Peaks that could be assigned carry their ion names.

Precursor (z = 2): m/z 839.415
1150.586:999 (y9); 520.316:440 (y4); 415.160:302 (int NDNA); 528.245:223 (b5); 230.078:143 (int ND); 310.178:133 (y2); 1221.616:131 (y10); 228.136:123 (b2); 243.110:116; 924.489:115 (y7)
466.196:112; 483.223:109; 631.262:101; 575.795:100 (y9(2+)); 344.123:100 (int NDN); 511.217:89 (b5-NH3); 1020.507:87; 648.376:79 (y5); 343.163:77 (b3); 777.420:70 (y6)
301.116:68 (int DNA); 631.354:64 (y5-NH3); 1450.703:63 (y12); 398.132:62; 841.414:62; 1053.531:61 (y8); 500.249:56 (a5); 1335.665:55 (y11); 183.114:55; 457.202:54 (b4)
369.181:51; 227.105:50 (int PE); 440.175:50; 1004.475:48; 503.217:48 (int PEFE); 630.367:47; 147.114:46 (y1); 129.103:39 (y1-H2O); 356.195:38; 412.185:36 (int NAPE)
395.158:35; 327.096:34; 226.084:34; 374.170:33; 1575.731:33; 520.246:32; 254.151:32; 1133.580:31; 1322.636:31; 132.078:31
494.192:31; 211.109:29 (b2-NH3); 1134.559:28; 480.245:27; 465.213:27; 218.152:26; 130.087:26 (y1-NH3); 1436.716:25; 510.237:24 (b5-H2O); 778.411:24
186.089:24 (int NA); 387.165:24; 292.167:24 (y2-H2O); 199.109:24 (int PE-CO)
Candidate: INDNAPEFEQPIYK [99%]
Elemental formula: C76H112N18O25
Monoisotopic mass: 1676.8046 Da
Share of listed intensity explained: 73%
From protein: Protocadherin beta-16 (PCDHB16, Q9NRJ7)
Location: 235-248
Residues whose order the peaks leave open: I1-N2, P11-I12

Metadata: Origin (species): Homo sapiens. Ion dissociation was performed by HCD.